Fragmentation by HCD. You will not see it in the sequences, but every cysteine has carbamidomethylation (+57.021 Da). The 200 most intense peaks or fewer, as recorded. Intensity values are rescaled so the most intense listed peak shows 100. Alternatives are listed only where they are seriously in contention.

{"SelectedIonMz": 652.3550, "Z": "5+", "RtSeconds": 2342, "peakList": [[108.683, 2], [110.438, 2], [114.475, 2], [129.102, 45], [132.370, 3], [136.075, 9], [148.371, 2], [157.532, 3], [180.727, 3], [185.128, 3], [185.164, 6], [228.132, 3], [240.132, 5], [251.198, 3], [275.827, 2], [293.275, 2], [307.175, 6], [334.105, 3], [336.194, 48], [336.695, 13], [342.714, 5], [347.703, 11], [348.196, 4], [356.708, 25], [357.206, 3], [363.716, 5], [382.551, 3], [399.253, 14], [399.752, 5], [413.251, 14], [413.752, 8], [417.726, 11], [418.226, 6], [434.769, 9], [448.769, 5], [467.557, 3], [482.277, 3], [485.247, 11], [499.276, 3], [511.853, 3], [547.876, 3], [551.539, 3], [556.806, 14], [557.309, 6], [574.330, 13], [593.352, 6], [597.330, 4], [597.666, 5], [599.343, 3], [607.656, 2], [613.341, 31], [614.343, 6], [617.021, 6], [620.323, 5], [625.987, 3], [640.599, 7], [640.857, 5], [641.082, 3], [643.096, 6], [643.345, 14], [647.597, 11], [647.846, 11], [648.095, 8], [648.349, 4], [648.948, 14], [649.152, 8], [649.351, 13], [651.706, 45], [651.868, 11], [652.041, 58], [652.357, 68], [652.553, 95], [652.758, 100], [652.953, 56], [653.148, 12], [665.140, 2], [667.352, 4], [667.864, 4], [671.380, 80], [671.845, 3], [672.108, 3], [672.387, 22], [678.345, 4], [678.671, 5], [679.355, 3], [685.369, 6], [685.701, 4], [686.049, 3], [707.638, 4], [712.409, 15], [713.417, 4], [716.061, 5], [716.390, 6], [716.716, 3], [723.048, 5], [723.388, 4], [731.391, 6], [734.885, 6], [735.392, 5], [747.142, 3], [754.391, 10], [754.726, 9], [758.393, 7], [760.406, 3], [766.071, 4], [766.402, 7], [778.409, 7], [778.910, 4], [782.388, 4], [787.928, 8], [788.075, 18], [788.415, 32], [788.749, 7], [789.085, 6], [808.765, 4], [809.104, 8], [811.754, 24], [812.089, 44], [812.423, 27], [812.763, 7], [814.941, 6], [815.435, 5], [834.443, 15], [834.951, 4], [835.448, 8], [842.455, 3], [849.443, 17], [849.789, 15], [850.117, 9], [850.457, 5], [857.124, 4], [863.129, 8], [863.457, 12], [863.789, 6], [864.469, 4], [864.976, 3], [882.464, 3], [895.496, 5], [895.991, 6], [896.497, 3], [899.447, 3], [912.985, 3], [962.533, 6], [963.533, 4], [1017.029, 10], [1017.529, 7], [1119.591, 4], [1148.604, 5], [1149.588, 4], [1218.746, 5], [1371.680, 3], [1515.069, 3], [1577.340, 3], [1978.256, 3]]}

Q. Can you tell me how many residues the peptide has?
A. Length: 29 residues.

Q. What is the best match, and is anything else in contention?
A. AREGAKVIATDINESKLQELEKYPGIQTR (very high)

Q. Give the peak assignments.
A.
574.330 y5
671.380 y6
336.194 y6^2
834.443 y7
417.726 y7^2
962.533 y8
667.352 y11^2
731.391 y12^2
787.928 y13^2
895.496 y15^2
597.330 y15^3
1017.029 y17^2
678.345 y17^3
716.061 y18^3
754.391 y19^3
788.075 y20^3
811.754 y21^3
849.443 y22^3
882.464 y23^3
485.247 b5
613.341 b6
307.175 b6^2
712.409 b7
356.708 b7^2
413.251 b8^2
448.769 b9^2
556.806 b11^2
734.885 b14^2
778.409 b15^2
842.455 b16^2
685.369 b19^3
723.048 b20^3
1148.604 b21^2
766.071 b21^3
808.765 b22^3
863.129 b23^3
347.703 b7-H2O^2
348.196 b7-NH3^2
648.948 parent-NH3^5
652.357 parent^5
185.128 internal-IA
228.132 internal-IN
136.075 immonium Y
336.695 y6^2 iso1
357.206 b7^2 iso1
413.752 b8^2 iso1
418.226 y7^2 iso1
557.309 b11^2 iso1
597.666 y15^3 iso1
614.343 b6 iso1
649.152 parent-NH3^5 iso1
649.351 parent-NH3^5 iso2
652.553 parent^5 iso1
652.758 parent^5 iso2
652.953 parent^5 iso3
672.387 y6 iso1
685.701 b19^3 iso1
713.417 b7 iso1
716.390 y18^3 iso1
723.388 b20^3 iso1
735.392 b14^2 iso1
754.726 y19^3 iso1
766.402 b21^3 iso1
778.910 b15^2 iso1
788.415 y20^3 iso1
788.749 y20^3 iso2
789.085 y20^3 iso3
809.104 b22^3 iso1
812.089 y21^3 iso1
812.423 y21^3 iso2
812.763 y21^3 iso3
835.448 y7 iso1
863.457 b23^3 iso1
863.789 b23^3 iso2
895.991 y15^2 iso1
896.497 y15^2 iso2
963.533 y8 iso1
1017.529 y17^2 iso1

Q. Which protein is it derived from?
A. Dehydrogenase/reductase SDR family member 6 (BDH2, Q9BUT1), residues 27 to 55.

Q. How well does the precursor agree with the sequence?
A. Referenced to the computed m/z of 652.3556, the error is -0.9 ppm.

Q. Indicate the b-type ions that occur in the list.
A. b5, b6, b7, b8, b9, b11, b14, b15, b16, b19, b20, b21, b22 and b23.